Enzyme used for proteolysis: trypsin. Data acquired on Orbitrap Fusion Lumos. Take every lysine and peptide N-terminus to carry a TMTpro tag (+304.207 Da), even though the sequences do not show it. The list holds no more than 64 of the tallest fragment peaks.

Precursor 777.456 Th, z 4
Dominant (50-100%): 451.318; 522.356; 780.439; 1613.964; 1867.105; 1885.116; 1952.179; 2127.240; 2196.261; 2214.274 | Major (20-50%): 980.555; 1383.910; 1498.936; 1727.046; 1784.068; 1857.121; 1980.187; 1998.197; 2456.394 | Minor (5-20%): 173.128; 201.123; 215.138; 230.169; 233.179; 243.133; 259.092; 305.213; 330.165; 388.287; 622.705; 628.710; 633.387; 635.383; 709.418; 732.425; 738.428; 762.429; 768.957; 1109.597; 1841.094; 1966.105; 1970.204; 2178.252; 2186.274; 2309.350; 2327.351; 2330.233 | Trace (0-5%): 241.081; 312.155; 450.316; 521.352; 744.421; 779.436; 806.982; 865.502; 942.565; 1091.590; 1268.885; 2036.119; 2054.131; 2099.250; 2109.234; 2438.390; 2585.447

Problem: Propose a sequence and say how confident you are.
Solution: KKVDDDLGTIESLEEAK
Confidence: 0.99

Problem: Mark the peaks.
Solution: 451.318 -> y_1; 522.356 -> y_2; 780.439 -> y_4; 980.555 -> y_6; 1109.597 -> y_7; 1268.885 -> b_3; 1383.910 -> b_4; 1498.936 -> b_5; 1613.964 -> b_6; 1727.046 -> b_7; 1784.068 -> b_8; 1885.116 -> b_9; 1998.197 -> b_10; 2127.240 -> b_11; 2214.274 -> b_12; 2327.351 -> b_13; 2456.394 -> b_14; 2585.447 -> b_15; 633.387 -> y_3-H2O; 762.429 -> y_4-H2O; 1091.590 -> y_7-H2O; 1867.105 -> b_9-H2O; 1980.187 -> b_10-H2O; 2109.234 -> b_11-H2O; 2196.261 -> b_12-H2O; 2309.350 -> b_13-H2O; 2438.390 -> b_14-H2O; 1857.121 -> a_9; 1970.204 -> a_10; 2099.250 -> a_11; 2186.274 -> a_12; 173.128 -> SL-CO internal; 201.123 -> SL internal; 215.138 -> TI internal; 241.081 -> EE-H2O internal; 243.133 -> IE internal; 259.092 -> EE internal; 312.155 -> IES-H2O internal; 330.165 -> IES internal; 305.213 -> whole tag

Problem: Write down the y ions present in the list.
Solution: y1, y2, y4, y6 and y7.